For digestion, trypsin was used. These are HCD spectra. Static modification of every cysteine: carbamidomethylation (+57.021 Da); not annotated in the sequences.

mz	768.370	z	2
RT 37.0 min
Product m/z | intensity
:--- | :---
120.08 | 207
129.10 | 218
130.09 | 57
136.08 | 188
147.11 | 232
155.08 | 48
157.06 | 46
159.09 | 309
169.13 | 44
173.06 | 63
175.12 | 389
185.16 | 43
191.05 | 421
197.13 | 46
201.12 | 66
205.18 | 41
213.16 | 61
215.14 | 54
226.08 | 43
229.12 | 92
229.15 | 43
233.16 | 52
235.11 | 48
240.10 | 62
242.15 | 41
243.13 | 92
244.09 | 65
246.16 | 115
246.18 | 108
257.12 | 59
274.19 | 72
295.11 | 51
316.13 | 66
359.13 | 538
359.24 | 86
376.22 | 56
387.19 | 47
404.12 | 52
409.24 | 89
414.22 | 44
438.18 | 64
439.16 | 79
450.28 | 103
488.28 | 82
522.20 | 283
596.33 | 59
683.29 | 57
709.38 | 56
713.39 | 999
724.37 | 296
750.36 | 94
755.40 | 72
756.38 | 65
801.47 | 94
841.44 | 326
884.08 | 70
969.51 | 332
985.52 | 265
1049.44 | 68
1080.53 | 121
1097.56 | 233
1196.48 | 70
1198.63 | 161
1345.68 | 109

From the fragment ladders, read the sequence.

Precursor m/z 768.370, charge 2+, neutral mass 1534.725 Da.

The y-ion series, read from the C-terminus, with a start of 19.018 (water plus a proton):
y1 175.12: +156.10 = R
y2 246.16: +71.04 = A
y3 359.24: +113.08 = L/I
y4 488.28: +129.04 = E
y6 713.39: +225.11 = perhaps P + Q (order unknown)
y7 841.44: +128.05 = Q
y8 969.51: +128.07 = Q
y9 1097.56: +128.05 = Q
y11 1345.68: +248.12 = perhaps F + T (order unknown)
Going from the last y ion to the whole peptide (MH+): 190.05 = M(+15.99) with the terminal +43.01

Stepping through the b ions from the N-terminus, beginning from a proton (1.007):
b1 191.05: +190.04 = M(+15.99) with the terminal +43.01
b3 439.16: +248.11 = perhaps F + T (order unknown)

Together the steps give (carb)-M(ox)[gap 248.11]QQQ[gap 225.11]ELAR, with each open stretch written as its mass. Each L may be isoleucine.

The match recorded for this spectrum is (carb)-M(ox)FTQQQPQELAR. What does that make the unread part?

248.11 = FT (calculated 248.116)
225.11 = PQ (calculated 225.111)
Its calculated mass is 1534.720 Da, and the precursor gives 1534.725.

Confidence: very likely
Ions assigned:
175.12: y1
246.16: y2
359.24: y3
488.28: y4
713.39: y6
841.44: y7
969.51: y8
1097.56: y9
1345.68: y11
191.05: b1
439.16: b3
1080.53: y9-NH3
215.14: EL-CO internal
243.13: EL internal
257.12: QQ internal
120.08: imm F